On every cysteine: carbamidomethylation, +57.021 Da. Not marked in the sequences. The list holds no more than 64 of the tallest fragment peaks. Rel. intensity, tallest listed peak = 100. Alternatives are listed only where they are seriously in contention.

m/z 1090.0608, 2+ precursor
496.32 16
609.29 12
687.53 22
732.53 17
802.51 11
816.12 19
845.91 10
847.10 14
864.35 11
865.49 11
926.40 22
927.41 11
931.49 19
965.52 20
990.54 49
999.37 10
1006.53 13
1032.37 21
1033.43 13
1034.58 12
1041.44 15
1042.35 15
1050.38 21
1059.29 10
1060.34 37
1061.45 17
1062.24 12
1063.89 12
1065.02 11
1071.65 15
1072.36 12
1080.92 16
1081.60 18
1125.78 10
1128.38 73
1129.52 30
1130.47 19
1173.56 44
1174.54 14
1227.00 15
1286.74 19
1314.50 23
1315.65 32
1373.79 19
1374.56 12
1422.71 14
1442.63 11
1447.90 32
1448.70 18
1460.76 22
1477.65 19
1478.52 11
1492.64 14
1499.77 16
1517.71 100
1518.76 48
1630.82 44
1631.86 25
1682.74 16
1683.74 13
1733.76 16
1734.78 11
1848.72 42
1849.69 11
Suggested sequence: AQGYEIGSSLLEEDKIDLAK (prob. 0.99)
Modifications: none; Molecular formula: C95H155N23O35; Mass error: +0.7 ppm; Intensity explained: 49%; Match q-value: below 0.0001; Protein match: Phosphoglycerate kinase (pgk, A0ABT5URA6); Protein's organism: Eubacterium limosum; Neutral mass: 2178.107 Da
Ions assigned:
* 1517.71 = y14
* 990.54 = y18^2
* 1518.76 = y14+i
* 1173.56 = y10
* 1630.82 = y15
* 1848.72 = b17
* 1060.34 = y9
* 1631.86 = y15+i
* 1460.76 = y13
* 687.53 = y6 or y12^2
* 1373.79 = y12
* 1286.74 = y11
* 816.12 = y15^2
* 931.49 = y8
* 1061.45 = y9+i
* 1080.92 = p-H2O^2
* 1733.76 = b16
* 1499.77 = y14-H2O
* 1174.54 = y10+i
* 1492.64 = b14
* 1006.53 = b10
* 1849.69 = b17+i
* 802.51 = y7
* 1442.63 = y13-H2O
* 1734.78 = b16+i

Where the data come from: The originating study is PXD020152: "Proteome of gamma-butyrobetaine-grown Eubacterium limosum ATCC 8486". The sample comes from Eubacterium limosum. The sample: strain: ATCC 8486; genome: CP019962.1; material: cells; treatment: gamma-butyrobetaine as growth substrate; dose: 50 mM; medium: defined anaerobic low salt medium. Protein cleavage by trypsin. The experiment used Orbitrap Fusion as its mass spectrometer. Low-resolution MS/MS; allow 0.5 m/z on fragment masses.